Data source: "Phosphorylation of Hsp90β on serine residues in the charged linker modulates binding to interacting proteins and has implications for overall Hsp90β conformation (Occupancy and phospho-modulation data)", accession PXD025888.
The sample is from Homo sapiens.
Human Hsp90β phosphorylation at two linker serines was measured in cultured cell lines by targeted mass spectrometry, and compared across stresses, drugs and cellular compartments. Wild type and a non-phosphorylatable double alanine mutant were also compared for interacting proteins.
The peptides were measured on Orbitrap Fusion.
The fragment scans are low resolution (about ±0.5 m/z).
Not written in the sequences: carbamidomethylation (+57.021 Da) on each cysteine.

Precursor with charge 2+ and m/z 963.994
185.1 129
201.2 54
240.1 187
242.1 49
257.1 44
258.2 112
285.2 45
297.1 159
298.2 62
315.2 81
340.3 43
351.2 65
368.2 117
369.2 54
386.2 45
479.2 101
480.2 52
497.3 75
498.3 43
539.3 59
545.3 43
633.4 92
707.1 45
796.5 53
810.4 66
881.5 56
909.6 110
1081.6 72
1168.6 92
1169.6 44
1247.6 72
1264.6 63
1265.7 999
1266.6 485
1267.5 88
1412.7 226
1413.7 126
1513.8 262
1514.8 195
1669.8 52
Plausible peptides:
1. EQGVTFPSGDIQEQLIR[Label:13C(6)15N(4)], firm
PTMs: a heavy SILAC label on R17
Calculated monoisotopic mass: 1925.9722 Da
Cleavages seen: 11 of 16
Protein: Fatty acid synthase (FASN, P49327)
Measured neutral mass: 1925.973 Da
Stretches of unproven order: E1-Q2, G9-D10, Q12-E13, Q14-I16
Assignments: 1265.7 = y11; 1266.6 = y11 isotope; 1513.8 = y13; 1412.7 = y12; 1514.8 = y13 isotope; 240.1 = b2-H2O; 297.1 = b3-H2O; 185.1 = y1; 1413.7 = y12 isotope; 258.2 = b2; 909.6 = y7; 1168.6 = y10; 633.4 = y11++; 315.2 = b3; 497.3 = b5-H2O; 1081.6 = y9; 1247.6 = y11-H2O; 539.3 = y4; 796.5 = y6; 1669.8 = y15; 707.1 = y12++; 386.2 = a4; 1169.6 = y10 isotope